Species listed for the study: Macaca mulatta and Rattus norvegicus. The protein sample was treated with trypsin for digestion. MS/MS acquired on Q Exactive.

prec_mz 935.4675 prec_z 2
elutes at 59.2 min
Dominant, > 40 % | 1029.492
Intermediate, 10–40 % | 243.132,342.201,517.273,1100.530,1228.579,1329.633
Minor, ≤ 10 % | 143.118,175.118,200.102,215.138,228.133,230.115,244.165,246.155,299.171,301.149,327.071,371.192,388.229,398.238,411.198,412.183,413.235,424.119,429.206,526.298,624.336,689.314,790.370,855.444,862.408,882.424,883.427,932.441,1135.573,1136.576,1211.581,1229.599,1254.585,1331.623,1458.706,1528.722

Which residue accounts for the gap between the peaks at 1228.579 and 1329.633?
They sit 101.054 apart, and that matches threonine (T) (residue mass 101.048).

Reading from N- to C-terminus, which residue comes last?
That is arginine (R).

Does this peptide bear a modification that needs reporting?
No modification to report.

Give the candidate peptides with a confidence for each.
{"LEVAQTQAPAATGDEAAAR": "99%"}

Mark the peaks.
175.118 is y1; 200.102 is int(AQ); 215.138 is a2; 243.132 is b2; 246.155 is y2; 299.171 is int(VAQ); 301.149 is int(AQT); 342.201 is b3; 388.229 is y4; 413.235 is b4; 429.206 is int(AQTQ); 517.273 is y5; 624.336 is b6-H2O; 689.314 is y7; 790.370 is y8; 932.441 is y10; 1029.492 is y11; 1100.530 is y12; 1228.579 is y13; 1329.633 is y14; 1528.722 is y16

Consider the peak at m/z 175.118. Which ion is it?
The peak at m/z 175.118 is y1: the last residue (R), charge 1+.

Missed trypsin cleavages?
Count: 0.